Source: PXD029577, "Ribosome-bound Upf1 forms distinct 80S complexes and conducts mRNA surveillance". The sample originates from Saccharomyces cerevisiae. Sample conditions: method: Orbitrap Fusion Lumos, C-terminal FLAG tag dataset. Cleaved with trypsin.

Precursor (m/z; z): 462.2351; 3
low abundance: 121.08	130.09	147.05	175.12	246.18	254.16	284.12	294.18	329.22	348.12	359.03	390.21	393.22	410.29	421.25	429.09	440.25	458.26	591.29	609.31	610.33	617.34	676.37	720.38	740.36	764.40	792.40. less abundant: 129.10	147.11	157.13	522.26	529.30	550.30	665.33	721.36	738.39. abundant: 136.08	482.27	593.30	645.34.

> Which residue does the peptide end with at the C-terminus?
Lysine, written K.

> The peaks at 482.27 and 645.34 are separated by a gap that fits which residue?
A difference of 163.07 is observed; it matches tyrosine (Y), residue mass 163.06.

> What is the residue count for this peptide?
The peptide has 11 residues.

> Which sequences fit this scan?
RPLDYFAEM[Oxidation]VK, secure

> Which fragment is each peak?
y1-H2O 129.10, y1-NH3 130.09, imm. Y 136.08, y1 147.11, y2 246.18, b2 254.16, y3-CH4SO 329.22, int. AEM[Oxidation] 348.12, y3 393.22, y4-CH4SO 458.26, b4 482.27, y4 522.26, y5-CH4SO 529.30, y5 593.30, a5 617.34, b5 645.34, y6-CH4SO 676.37, y6 740.36, b6 792.40

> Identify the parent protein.
rRNA-processing protein EBP2 (EBP2, P36049), residues 270 to 280.

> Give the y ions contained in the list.
y1, y2, y3, y4, y5 and y6.